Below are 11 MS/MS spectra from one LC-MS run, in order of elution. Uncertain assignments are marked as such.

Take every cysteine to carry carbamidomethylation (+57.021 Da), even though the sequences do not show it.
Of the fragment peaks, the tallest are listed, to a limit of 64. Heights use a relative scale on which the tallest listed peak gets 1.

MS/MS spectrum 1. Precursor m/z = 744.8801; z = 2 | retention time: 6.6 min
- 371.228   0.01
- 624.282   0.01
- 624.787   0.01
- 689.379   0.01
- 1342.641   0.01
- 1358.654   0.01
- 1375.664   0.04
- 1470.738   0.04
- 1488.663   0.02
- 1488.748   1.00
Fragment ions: b3 371.228, y11^2 624.282, y11^2 isotope 624.787, y6 689.379, b12 1342.641, y12 1375.664, prec 1488.748
Best candidate: IKEENADKEGIDK
Posterior probability: 90%
Not ruled out: -
PTMs: none | Formula: C62H105N17O25 | Monoisotopic mass: 1487.7468 Da | Backbone bonds with an ion: 5 of 12

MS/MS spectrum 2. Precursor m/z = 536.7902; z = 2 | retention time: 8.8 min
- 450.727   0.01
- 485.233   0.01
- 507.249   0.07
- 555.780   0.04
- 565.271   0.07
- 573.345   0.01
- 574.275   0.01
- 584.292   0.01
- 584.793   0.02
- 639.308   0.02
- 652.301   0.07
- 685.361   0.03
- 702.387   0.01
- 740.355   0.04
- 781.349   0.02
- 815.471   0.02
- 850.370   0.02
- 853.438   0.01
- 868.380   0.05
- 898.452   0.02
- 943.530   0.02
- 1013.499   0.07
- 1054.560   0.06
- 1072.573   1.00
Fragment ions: y4 573.345, y5-17 685.361, y5 702.387, y6 815.471, b7 898.452, y7 943.530, prec 1072.573
Best candidate: EQLEEIRR
Posterior probability: 90%
Not ruled out: -
PTMs: none | Formula: C44H77N15O16 | Monoisotopic mass: 1071.5673 Da | Backbone bonds with an ion: 5 of 7

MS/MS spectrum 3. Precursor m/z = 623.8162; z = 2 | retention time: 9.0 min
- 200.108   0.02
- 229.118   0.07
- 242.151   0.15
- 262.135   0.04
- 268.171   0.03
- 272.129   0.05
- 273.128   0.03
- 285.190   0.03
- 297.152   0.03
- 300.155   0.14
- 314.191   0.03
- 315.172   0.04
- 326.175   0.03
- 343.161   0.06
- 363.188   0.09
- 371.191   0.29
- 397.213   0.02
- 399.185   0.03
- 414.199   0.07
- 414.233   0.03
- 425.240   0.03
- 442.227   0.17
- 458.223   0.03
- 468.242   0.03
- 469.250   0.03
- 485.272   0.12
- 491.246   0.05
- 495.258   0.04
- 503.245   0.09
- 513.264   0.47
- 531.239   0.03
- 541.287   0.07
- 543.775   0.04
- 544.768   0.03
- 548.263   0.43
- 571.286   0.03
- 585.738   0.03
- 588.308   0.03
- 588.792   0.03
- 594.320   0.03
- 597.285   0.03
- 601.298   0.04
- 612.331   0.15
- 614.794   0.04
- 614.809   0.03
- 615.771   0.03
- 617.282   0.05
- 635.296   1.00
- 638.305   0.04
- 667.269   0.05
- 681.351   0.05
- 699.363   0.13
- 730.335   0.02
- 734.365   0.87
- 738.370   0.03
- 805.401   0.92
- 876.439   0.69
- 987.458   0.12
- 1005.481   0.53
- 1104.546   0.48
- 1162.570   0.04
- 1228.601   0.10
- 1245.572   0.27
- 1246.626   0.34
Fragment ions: VE internal 229.118, b3 242.151, y2 262.135, AVE internal 300.155, y3 363.188, b4 371.191, a5 414.233, b5 442.227, a6 485.272, y4 491.246, b6-18 495.258, y10^2 503.245, b6 513.264, y5-17 531.239, y11-18^2 543.775, y5 548.263, b7-18 594.320, b7 612.331, prec-18^2 614.809, y6-18 617.282, y6 635.296, b8-18 681.351, b8 699.363, y7 734.365, b9-18 738.370, y8 805.401, y9 876.439, y10-18 987.458, y10 1005.481, y11 1104.546, prec 1246.626
Best candidate: AAVEAAVSGQTDK
Posterior probability: 99%
Not ruled out: -
PTMs: none | Formula: C51H87N15O21 | Monoisotopic mass: 1245.6201 Da | Backbone bonds with an ion: 10 of 12

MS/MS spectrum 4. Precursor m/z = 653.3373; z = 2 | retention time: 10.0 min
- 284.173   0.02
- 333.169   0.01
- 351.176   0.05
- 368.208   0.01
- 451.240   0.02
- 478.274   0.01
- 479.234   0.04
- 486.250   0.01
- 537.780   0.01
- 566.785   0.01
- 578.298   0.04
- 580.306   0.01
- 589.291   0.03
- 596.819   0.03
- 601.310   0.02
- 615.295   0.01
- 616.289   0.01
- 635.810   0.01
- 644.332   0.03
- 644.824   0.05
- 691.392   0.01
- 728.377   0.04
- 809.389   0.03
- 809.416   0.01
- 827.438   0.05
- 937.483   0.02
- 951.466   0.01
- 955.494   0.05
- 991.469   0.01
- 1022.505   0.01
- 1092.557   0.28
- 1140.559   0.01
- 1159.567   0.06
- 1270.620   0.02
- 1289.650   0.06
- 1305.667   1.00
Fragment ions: y2 284.173, b3-18 333.169, b3 351.176, a4 451.240, HQVI internal 478.274, b4 479.234, y4 486.250, y9-18^2 537.780, b5 578.298, y5 615.295, prec-18^2 644.332, prec-17^2 644.824, b6 691.392, y6 728.377, y7 827.438, y8-18 937.483, b8 951.466, y8 955.494, b9 1022.505, y9 1092.557, b10 1159.567, prec 1305.667
Best candidate: NVHQVIEMAHK
Posterior probability: 99%
Not ruled out: -
PTMs: none | Formula: C56H92N18O16S | Monoisotopic mass: 1304.6659 Da | Backbone bonds with an ion: 9 of 10

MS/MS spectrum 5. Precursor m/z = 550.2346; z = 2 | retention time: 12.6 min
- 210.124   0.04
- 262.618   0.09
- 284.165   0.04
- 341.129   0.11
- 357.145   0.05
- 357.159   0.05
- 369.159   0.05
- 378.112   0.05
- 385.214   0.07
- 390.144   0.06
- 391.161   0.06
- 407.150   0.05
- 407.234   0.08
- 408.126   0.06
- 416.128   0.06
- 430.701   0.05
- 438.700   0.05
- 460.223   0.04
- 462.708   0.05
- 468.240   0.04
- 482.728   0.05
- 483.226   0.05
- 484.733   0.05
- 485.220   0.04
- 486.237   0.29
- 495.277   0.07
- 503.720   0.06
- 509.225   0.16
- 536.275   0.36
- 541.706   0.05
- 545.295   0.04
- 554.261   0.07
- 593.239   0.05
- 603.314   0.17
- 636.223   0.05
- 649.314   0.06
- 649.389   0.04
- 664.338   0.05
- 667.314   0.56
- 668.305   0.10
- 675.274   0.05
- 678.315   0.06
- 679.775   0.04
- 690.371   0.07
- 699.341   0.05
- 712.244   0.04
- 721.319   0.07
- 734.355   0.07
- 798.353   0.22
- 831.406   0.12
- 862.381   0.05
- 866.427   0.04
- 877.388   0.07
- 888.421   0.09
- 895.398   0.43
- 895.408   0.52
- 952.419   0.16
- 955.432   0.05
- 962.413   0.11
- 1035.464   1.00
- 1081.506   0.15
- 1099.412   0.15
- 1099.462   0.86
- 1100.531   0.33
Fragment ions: b4-64 369.159, y3 407.234, MEM(ox) internal 408.126, y4 536.275, y5-64 603.314, y5 667.314, y6-64 734.355, y6 798.353, y7-64 831.406, y7-18 877.388, y7 895.408, y8 952.419, prec 1099.462
Best candidate: M(ox)GPMMEM(ox)IK
Posterior probability: 99%
Not ruled out: -
PTMs: oxidation on M1 and oxidation on M7 | Formula: C44H78N10O14S4 | Monoisotopic mass: 1098.4582 Da | Backbone bonds with an ion: 6 of 8

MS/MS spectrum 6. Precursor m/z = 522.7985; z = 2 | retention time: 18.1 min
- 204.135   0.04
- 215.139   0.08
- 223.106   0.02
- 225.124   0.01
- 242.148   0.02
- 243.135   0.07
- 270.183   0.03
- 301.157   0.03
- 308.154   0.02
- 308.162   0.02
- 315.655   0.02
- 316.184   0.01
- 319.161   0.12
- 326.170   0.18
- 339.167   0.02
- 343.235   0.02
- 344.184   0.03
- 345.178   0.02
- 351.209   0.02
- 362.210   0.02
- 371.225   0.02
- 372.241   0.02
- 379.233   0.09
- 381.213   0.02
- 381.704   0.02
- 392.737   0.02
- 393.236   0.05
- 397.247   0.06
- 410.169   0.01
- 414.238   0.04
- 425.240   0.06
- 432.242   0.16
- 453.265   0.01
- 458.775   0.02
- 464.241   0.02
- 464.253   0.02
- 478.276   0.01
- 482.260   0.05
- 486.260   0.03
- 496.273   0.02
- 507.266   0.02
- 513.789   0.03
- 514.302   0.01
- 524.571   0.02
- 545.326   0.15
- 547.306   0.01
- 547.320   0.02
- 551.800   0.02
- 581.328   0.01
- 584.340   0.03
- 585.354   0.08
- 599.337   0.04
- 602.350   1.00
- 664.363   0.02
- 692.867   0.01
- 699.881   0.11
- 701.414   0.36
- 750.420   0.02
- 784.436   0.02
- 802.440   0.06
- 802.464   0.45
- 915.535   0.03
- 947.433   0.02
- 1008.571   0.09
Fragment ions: y2 204.135, a2 215.139, b2-18 225.124, b2 243.135, y3-18 301.157, a3 316.184, y3 319.161, b3-18 326.170, b3 344.184, y7^2 351.209, LTVG internal 371.225, y8-18^2 392.737, y4-18 414.238, b4-18 425.240, y4 432.242, b5-18 482.260, prec-18^2 513.789, y5 545.326, y6-18 584.340, y6 602.350, y7 701.414, y8 802.464, y9 915.535
Best candidate: ELTVGILDGK
Posterior probability: 99%
Not ruled out: -
PTMs: none | Formula: C46H81N11O16 | Monoisotopic mass: 1043.5863 Da | Backbone bonds with an ion: 8 of 9

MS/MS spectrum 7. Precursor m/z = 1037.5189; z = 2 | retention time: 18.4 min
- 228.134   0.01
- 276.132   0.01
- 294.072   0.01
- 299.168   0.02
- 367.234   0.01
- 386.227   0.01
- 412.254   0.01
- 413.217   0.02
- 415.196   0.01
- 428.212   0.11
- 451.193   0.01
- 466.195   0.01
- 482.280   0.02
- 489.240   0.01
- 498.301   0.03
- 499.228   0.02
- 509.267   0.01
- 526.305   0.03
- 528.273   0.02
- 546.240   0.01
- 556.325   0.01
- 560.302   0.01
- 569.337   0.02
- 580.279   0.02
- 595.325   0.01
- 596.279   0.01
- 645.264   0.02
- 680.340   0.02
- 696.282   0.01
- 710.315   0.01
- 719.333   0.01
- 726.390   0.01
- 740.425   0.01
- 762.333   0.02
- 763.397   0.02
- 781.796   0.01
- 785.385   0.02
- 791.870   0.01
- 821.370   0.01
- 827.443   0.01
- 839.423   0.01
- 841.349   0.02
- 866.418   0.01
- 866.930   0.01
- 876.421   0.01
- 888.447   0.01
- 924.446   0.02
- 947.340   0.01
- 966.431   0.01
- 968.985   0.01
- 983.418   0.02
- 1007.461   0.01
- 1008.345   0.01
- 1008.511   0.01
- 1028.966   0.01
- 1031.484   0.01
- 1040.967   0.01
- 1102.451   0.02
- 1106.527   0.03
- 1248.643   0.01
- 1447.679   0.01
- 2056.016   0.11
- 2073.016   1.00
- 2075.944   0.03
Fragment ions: b2 228.134, b3 299.168, b4 413.217, b5-17 509.267, b5 526.305, b7-17 680.340, y17^2 888.447, b11-17 1008.511, y9-18 1031.484, y10 1106.527
Best candidate: INANIGNSALGSSIEEEVEK
Posterior probability: 90%
Not ruled out: -
PTMs: none | Formula: C86H144N24O35 | Monoisotopic mass: 2073.0226 Da | Backbone bonds with an ion: 5 of 19

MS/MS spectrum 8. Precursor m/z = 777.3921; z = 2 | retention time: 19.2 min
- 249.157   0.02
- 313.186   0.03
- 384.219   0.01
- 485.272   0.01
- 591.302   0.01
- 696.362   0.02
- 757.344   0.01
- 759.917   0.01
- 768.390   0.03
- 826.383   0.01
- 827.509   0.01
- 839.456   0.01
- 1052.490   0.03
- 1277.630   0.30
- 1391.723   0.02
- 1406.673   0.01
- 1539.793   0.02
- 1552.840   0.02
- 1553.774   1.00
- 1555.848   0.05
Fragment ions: a2 249.157, b4-17 485.272, prec-18^2 768.390, y9 1052.490, y11 1277.630, prec 1553.774
Best candidate: YLPKPGAWMESFK
Posterior probability: 60%
Not ruled out: anything else (40%)

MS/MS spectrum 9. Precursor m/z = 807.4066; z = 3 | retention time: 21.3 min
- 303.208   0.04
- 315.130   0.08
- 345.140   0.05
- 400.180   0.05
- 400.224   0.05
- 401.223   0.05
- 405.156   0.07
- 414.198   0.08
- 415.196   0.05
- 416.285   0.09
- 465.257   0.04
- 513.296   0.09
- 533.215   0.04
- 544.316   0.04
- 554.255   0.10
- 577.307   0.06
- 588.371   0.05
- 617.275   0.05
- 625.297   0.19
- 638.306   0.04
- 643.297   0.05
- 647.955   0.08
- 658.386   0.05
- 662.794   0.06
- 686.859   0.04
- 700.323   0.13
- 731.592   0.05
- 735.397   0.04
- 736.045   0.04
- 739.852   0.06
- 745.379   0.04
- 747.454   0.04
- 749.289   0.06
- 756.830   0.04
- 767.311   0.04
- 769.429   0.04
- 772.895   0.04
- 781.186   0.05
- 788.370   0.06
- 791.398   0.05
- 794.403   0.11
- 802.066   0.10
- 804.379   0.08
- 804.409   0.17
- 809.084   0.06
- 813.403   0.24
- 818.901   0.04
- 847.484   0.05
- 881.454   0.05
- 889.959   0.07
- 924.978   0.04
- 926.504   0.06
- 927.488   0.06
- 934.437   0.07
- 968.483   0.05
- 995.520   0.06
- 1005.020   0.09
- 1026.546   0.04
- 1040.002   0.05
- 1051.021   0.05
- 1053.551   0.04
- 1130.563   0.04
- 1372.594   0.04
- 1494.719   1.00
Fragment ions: y3 303.208, b3 315.130, QDT internal 345.140, PFC internal 405.156, b4 414.198, y4 416.285, PFCQ internal 533.215, b6-18 554.255, y6 588.371, b7-18 625.297, b7 643.297, b8 700.323, PFCQDT internal 749.289, y15^2 804.409, b9 813.403, y9 847.484, y18^2 924.978, b10 926.504, y19^2 968.483, y21^2 1053.551, y14 1494.719
Best candidate: NAEVASAGILPFCQDTGTATIVGK
Posterior probability: 99%
Not ruled out: -
PTMs: only the fixed ones | Formula: C104H170N28O36S | Monoisotopic mass: 2419.2053 Da | Backbone bonds with an ion: 12 of 23

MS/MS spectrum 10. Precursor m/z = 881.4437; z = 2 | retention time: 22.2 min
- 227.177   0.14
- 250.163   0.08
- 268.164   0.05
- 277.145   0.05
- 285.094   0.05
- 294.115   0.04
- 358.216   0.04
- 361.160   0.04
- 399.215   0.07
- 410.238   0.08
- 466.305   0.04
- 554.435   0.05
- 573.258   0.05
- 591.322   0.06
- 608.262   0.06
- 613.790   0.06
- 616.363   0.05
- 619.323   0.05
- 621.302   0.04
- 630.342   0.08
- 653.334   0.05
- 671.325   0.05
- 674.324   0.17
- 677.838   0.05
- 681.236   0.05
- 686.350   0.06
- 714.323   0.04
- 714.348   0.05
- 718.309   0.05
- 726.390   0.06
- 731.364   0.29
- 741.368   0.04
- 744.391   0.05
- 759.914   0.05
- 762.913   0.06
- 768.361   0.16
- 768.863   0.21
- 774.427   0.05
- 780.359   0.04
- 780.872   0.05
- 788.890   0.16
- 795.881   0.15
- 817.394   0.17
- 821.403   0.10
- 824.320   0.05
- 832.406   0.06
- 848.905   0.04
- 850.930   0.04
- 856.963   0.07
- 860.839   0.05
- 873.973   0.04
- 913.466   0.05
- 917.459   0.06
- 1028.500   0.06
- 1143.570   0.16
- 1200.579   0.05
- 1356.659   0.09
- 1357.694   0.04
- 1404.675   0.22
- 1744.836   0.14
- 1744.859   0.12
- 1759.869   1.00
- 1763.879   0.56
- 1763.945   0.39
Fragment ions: b2 227.177, b3 358.216, b6 619.323, y13^2 674.324, y7-17 714.348, y7 731.364, y15^2 768.361, y15^2 isotope 768.863, y9-18 913.466, y10-18 1028.500, y11 1143.570, y12 1200.579, y14 1404.675
Best candidate: LIMGFGPDLSPTVDSGR
Posterior probability: 90%
Not ruled out: -
PTMs: none | Formula: C77H124N20O25S | Monoisotopic mass: 1760.8767 Da | Backbone bonds with an ion: 6 of 16

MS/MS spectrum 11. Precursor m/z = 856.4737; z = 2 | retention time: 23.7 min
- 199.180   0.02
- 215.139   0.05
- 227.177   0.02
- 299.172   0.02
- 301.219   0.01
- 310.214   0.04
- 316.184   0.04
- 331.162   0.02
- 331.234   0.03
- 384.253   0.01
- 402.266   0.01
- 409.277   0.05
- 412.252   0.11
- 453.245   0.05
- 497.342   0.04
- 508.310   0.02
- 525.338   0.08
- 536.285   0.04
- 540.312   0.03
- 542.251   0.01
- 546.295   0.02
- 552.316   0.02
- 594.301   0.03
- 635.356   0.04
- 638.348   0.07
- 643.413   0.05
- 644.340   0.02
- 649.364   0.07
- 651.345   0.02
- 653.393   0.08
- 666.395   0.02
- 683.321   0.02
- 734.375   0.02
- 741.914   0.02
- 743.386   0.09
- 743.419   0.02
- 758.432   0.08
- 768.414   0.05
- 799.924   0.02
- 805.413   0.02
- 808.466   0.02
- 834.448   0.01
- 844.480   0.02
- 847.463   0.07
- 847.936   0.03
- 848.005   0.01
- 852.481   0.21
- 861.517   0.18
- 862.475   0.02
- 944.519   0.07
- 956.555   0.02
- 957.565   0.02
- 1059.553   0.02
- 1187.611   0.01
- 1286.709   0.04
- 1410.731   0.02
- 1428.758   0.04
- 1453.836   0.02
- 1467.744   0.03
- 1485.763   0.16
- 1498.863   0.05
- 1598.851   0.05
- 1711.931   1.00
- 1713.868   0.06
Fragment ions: a2 199.180, b2 227.177, LGQ internal 299.172, y3 331.234, y4 402.266, b4 412.252, a5 497.342, b5-17 508.310, b5 525.338, y11^2 594.301, y7 643.413, b6 653.393, y14-18^2 734.375, y14^2 743.386, y8 758.432, b7 768.414, y15^2 799.924, prec-18^2 847.463, y9 944.519, y10 1059.553, y11 1187.611, y13-18 1410.731, y13 1428.758, y14-18 1467.744, y14 1485.763, y15 1598.851, prec 1711.931
Best candidate: LLGQLQDWDGALALAK
Posterior probability: 99%
Not ruled out: -
PTMs: none | Formula: C78H126N20O23 | Monoisotopic mass: 1710.9305 Da | Backbone bonds with an ion: 11 of 15

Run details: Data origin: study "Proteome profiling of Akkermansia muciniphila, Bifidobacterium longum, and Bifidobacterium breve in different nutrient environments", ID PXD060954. The sample under study is from Akkermansia muciniphila ATCC BAA-835. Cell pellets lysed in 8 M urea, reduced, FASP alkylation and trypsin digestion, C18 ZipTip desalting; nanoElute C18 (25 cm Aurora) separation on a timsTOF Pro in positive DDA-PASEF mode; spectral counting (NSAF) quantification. Sample conditions: strain: ATCC BAA-835; treatment: monoculture; medium: BHI base medium; material: cell pellet; time: 24 h. Protein cleavage by trypsin. The instrument in this experiment was timsTOF Pro.